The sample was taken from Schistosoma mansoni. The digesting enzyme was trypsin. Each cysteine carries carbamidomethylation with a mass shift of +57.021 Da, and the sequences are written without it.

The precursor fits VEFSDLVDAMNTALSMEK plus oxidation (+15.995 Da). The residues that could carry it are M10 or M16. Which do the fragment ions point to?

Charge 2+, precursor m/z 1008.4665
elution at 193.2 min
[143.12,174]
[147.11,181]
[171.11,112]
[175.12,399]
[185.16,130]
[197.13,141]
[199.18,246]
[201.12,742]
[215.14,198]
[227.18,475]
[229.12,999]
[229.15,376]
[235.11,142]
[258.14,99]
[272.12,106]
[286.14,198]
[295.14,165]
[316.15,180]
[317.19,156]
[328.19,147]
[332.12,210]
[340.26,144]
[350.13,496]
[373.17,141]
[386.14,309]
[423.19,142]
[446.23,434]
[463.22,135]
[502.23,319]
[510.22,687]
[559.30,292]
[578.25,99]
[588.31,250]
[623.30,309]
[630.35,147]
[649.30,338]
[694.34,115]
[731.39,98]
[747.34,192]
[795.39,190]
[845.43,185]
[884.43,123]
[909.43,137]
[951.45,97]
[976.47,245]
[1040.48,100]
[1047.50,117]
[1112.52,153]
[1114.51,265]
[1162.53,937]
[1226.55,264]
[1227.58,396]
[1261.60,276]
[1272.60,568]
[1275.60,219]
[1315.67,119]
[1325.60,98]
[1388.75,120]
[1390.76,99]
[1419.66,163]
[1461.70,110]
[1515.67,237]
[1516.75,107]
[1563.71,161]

The location is M16: VEFSDLVDAMNTALSM[Oxidation]EK. Ion(s) y4 at 510.22, y5 at 623.30 and y7 at 795.39: match for M16, no match for M10.

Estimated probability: 0.99
Labelled peaks:
mz,ion
229.12,b2
201.12,a2
510.22,y4
350.13,internal FSD
446.23,y4-CH4SO
623.30,y5
1261.60,y12-CH4SO
1226.55,y11
976.47,b9
332.12,internal FSD-H2O
286.14,internal VDA
795.39,y7
845.43,y8-CH4SO
147.11,y1
316.15,internal SDL
630.35,y6-CH4SO
328.19,internal DLV
423.19,y3
909.43,y8
463.22,b4
694.34,y6
1040.48,y9
258.14,y2-H2O
578.25,b5
731.39,y7-CH4SO
1325.60,y12